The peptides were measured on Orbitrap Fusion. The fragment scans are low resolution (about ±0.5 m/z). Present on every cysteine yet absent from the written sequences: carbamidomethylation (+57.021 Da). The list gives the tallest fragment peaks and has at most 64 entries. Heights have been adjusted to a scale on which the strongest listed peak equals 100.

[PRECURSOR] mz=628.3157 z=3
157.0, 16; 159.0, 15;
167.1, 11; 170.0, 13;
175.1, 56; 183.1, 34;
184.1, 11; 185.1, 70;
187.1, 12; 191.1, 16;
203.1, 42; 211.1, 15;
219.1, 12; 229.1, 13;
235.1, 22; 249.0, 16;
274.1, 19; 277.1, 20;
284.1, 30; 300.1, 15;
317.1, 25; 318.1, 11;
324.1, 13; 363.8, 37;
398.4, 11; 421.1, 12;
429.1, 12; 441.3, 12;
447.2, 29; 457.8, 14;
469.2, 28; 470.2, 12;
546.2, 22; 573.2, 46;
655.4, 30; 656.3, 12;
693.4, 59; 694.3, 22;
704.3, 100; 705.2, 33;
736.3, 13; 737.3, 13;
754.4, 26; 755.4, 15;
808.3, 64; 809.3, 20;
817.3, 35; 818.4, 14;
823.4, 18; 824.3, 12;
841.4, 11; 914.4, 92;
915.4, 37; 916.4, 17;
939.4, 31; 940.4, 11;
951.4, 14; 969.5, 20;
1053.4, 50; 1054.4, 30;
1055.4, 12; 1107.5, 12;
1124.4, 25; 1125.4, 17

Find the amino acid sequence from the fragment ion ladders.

From precursor m/z 628.3157 and charge 3+, the neutral mass comes to 1881.925 Da.

y ions in order from the C-terminus, measured from water plus a proton (19.018):
y? 185.1: +166.1 = an unread stretch
y? 284.1: +99.0 = V
y? 573.2: +289.1 = a gap that could be C(+57.02) + E
y? 704.3: +131.1 = M
y? 817.3: +113.0 = L/I
y? 914.4: +97.1 = P
MH+ minus the last y ion: 968.5 = an unread stretch

For the b series, read from the N-terminus and start from a proton (1.007):
b2 219.1: +218.1 = a gap that could be A + F, or A + M(+15.99), or M + S
b4 469.2: +250.1 = a gap that could be H + L/I, or S + Y
b5 655.4: +186.2 = W
b6 754.4: +99.0 = V
b7 841.4: +87.0 = S
b8 969.5: +128.1 = K/Q

The steps fix [218.1][250.1]WVS(K/Q)PLM[289.1]V[166.1], where a mass stands for residues that they leave open. Mass does not tell L from I, so L stands for either.

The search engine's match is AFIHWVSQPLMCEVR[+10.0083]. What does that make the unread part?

Gap 218.1 -> AF (218.106)
Gap 250.1 -> IH (250.143)
Gap 289.1 -> C[+57.0215]E (289.073)
Gap 166.1 -> R[+10.0083] (166.109)
Total: 1881.926 Da calculated, 1881.925 Da from the precursor.

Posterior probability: 99%
Labelled peaks: y1+ at 185.1 | y2+ at 284.1 | y4+ at 573.2 | y5+ at 704.3 | y6+ at 817.3 | y7+ at 914.4 | y7++ at 457.8 | b2+ at 219.1 | b4+ at 469.2 | b4++ at 235.1 | b5+ at 655.4 | b6+ at 754.4 | b7+ at 841.4 | b7++ at 421.1 | b8+ at 969.5 | y1-H2O+ at 167.1 | b7-H2O+ at 823.4 | a2+ at 191.1 | b6-H2O+ or b12++ at 736.3 | W immonium at 159.0 | b4+ 13C at 470.2 | b5+ 13C at 656.3 | y5+ 13C at 705.2 | b6+ 13C at 755.4 | y6+ 13C at 818.4 | b7-H2O+ 13C at 824.3 | y7+ 13C at 915.4